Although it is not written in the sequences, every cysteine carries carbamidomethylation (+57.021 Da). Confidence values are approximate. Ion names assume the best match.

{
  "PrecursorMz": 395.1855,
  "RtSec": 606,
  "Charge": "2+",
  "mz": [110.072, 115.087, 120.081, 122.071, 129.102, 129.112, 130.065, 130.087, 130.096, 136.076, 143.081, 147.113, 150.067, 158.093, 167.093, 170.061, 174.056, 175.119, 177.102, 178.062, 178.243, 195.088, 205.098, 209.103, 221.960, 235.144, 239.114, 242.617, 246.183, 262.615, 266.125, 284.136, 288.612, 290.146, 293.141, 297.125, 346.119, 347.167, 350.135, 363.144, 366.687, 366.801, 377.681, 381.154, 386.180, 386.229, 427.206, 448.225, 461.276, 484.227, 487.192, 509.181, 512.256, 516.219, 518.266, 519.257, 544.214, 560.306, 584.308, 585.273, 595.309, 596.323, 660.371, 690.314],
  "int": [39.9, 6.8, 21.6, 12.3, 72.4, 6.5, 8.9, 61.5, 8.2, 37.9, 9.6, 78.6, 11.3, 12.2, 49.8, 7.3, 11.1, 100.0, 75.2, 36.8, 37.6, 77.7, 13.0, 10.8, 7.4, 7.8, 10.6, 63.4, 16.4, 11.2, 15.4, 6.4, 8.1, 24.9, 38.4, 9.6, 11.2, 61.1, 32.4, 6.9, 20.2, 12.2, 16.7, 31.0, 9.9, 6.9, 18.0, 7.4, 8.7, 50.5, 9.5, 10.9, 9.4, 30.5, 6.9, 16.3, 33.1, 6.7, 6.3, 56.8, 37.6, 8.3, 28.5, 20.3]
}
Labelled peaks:
- 175.119: y1
- 177.102: a2
- 242.617: y4(2+)
- 347.167: y3
- 585.273: y5
- 484.227: y4
- 110.072: immonium H
- 293.141: y5(2+)
- 290.146: y2
- 120.081: immonium F
- 205.098: b2
- 158.093: y1-17
- 386.180: p-18(2+)
- 129.112: immonium R
- 284.136: y5-18(2+)
Peptide call: GFTHGDR - very likely
Elemental formula: C33H48N12O11; Theoretical neutral mass: 788.3566 Da; Backbone bonds with an ion: 5 of 6; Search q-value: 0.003

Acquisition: Sample species: Moorella thermoacetica ATCC 39073. Recorded for this sample: strain: ATCC 39073. Proteins were proteolysed with trypsin. Setup: Orbitrap Fusion Lumos, HCD.